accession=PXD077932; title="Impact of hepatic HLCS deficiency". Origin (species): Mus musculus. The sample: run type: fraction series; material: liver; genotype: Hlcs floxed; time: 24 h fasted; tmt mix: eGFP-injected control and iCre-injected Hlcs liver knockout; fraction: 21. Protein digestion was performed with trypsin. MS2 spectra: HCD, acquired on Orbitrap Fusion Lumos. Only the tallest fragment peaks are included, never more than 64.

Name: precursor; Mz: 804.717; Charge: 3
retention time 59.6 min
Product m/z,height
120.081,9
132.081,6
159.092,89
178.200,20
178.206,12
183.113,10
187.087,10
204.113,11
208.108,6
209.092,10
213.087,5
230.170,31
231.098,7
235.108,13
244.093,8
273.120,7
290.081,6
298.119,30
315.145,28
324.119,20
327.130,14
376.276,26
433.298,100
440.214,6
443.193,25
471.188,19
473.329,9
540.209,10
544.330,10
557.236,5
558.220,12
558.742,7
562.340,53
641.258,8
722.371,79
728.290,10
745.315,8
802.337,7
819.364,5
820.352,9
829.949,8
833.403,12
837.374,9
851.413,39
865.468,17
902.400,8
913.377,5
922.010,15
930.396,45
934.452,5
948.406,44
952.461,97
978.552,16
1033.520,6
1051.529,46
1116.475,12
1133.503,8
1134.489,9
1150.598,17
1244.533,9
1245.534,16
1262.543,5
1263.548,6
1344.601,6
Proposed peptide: QPDFSTSGQWQVVTEC(cam)EGK(tmt) 0.99
Mods: carbamidomethylation on C16 and a TMT 6/10/11-plex tag on K19
Protein match: Flavin-containing monooxygenase 5 (Fmo5, P97872)
Order taken from the database: Q1-G8
Peak identities: 376.276 = y1, 433.298 = y2, 562.340 = y3, 722.371 = y4, 851.413 = y5, 952.461 = y6, 1051.529 = y7, 1150.598 = y8, 820.352 = b8, 948.406 = b9, 1134.489 = b10, 1262.543 = b11, 544.330 = y3-18, 833.403 = y5-18, 934.452 = y6-18, 1033.520 = y7-18, 208.108 = b2-18, 209.092 = b2-17, 324.119 = b3-17, 471.188 = b4-17, 557.236 = b5-18, 558.220 = b5-17, 745.315 = b7-18, 802.337 = b8-18, 930.396 = b9-18, 1116.475 = b10-18, 1244.533 = b11-18, 213.087 = PD internal, 231.098 = TE internal, 235.108 = FS internal, 273.120 = SGQ internal, 290.081 = EC(cam) internal, 315.145 = QW internal, 120.081 = imm. F, 159.092 = imm. W, 230.170 = intact tag, 1263.548 = b11 iso1